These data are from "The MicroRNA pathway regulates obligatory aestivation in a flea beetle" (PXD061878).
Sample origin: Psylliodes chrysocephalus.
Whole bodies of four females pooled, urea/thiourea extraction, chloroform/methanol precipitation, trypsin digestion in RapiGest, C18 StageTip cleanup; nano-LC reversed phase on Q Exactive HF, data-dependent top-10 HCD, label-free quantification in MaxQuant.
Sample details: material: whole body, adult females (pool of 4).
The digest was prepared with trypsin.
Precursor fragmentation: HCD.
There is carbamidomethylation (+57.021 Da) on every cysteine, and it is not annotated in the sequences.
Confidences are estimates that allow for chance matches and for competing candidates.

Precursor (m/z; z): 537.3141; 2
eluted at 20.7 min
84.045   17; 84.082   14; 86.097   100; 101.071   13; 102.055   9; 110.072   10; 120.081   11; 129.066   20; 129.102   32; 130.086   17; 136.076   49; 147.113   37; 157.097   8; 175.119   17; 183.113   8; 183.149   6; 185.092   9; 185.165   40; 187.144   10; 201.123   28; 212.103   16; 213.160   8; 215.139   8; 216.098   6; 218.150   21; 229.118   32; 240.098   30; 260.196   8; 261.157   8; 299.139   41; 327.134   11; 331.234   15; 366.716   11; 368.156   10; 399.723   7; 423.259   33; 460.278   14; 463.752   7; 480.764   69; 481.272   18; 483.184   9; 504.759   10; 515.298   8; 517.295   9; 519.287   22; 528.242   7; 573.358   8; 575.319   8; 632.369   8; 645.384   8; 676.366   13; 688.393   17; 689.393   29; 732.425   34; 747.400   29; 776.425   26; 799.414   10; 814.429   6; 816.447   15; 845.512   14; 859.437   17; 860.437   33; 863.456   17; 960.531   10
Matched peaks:
84.045 imm. E-H2O
84.082 imm. K-NH3
86.097 imm. L/I
101.071 imm. Q
102.055 imm. E
129.102 y1-H2O
130.086 y1-NH3
147.113 y1
201.123 a2
229.118 b2
260.196 y2
366.716 y6++
423.259 y7++
480.764 y8++
517.295 y4
645.384 y5
732.425 y6
814.429 b7
845.512 y7
960.531 y8
Candidate: LDISKEQLK (high, 99%)
Modified residues: none | Calculated mass: 1072.6128 Da | Intensity explained: 42% | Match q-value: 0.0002 | Protein: EF-hand domain-containing protein (PSYICH_LOCUS10773, A0A9P0D503) | Taxon: Psylliodes chrysocephalus | Stretches of unproven order: E6-Q7
Likely interfering peptide: GGPSSGLGSSLR (2+), giving y1 175.119, b3 212.103, y5 519.287, y6 632.369, y7 689.393, y8 776.425, y9 863.456